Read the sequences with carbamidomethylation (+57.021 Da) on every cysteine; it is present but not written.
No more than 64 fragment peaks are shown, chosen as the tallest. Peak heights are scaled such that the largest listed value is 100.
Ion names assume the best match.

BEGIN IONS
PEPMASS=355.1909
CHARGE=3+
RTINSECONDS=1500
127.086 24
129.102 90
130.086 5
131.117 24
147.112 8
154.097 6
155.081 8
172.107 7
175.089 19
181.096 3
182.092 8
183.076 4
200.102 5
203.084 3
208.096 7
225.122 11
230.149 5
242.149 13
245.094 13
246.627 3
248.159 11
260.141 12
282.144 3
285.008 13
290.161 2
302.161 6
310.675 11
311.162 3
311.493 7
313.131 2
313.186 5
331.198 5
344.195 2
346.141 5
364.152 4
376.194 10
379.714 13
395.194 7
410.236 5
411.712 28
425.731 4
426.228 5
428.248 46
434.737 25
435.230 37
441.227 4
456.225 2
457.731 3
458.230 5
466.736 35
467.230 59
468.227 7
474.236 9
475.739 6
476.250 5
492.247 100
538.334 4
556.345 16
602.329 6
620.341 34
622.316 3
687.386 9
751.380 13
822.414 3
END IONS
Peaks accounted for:
129.102,y1-H2O
130.086,y1-NH3
147.112,y1
172.107,internal QA-CO
175.089,internal AM-CO
200.102,internal QA
203.084,internal AM
225.122,b2-NH3
230.149,y2-H2O
242.149,b2
245.094,internal PM[+15.9949]
246.627,y4^2
248.159,y2
260.141,internal MK
302.161,y5-NH3^2
310.675,y5^2
313.186,b3
331.198,y3-CH4SO
344.195,y6-CH4SO^2
346.141,internal PM[+15.9949]T
376.194,y6^2
379.714,y7-CH4SO^2
395.194,y3
411.712,y7^2
428.248,y4-CH4SO
466.736,y8-H2O^2
467.230,y8-NH3^2
474.236,y4-H2O
475.739,y8^2
492.247,y4
556.345,y5-CH4SO
602.329,y5-H2O
620.341,y5
687.386,y6-CH4SO
751.380,y6
822.414,y7
Interpretation: IQAMKPM[+15.9949]TK [very strong]
Mods: oxidation on M7
Elemental formula: C45H82N12O13S2
Calculated mass: 1062.5566 Da
Species: Homo sapiens
Neutral mass: 1062.551 Da
Order not shown by the fragments: none

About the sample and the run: The sample material stems from Homo sapiens. The proteins underwent trypsin digestion. Which fragmentation method? HCD.